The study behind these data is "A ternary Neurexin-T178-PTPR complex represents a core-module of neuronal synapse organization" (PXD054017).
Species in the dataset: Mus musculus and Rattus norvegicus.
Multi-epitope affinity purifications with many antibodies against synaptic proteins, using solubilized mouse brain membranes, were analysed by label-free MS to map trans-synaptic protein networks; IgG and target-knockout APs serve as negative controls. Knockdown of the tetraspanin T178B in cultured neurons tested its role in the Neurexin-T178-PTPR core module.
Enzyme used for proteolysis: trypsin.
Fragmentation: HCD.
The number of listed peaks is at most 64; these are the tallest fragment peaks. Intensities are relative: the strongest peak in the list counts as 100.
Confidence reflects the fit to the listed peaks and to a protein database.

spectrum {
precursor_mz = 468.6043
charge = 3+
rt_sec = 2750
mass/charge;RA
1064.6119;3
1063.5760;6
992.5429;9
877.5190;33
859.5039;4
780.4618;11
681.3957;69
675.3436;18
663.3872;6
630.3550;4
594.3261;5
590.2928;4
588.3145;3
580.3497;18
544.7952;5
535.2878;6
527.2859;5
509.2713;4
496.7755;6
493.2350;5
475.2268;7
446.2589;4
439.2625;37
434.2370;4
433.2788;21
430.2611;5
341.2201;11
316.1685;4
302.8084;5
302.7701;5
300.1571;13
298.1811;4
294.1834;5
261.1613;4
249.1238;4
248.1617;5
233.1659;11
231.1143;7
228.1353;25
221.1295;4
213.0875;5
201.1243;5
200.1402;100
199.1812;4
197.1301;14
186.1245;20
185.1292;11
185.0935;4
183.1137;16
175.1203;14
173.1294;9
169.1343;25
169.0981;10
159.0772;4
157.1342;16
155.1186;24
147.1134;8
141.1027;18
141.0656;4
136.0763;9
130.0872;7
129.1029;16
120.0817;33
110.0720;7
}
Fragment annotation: 147.11 y1 +K | 248.16 y2 +T | 433.28 y3 +K(cam) | 580.35 y4 +F | 681.40 y5 +T | 780.46 y6 +V | 877.52 y7 +P | 439.26 y7^2 | 992.54 y8 +D | 496.78 y8^2 | 1063.58 y9 +A | 228.14 b2 +NI | 341.22 b3 +I | 527.29 b5 +AD | 129.10 y1-18 | 130.09 y1-17 | 663.39 y5-18 | 859.50 y7-18 | 430.26 y7-18^2 | 509.27 b5-18 | 200.14 a2 | 157.13 IA-28 internal | 169.13 PV-28 internal | 173.13 VT-28 internal | 183.11 VT-18 internal | 185.09 DP-28 internal | 185.13 IA internal | 197.13 PV internal | 201.12 VT internal | 213.09 DP internal | 221.13 TF-28 internal | 231.11 TF-18 internal | 249.12 TF internal | 300.16 IAD internal | 535.29 TFK(cam)T internal | 120.08 Imm-F
Putative peptide: NIIADPVTFK(cam)TK
Probability: 90%
PTMs: carbamidomethylation on K10; Calculated mass: 1402.7820 Da; Precursor error: +6.4 ppm; Explained intensity: 73%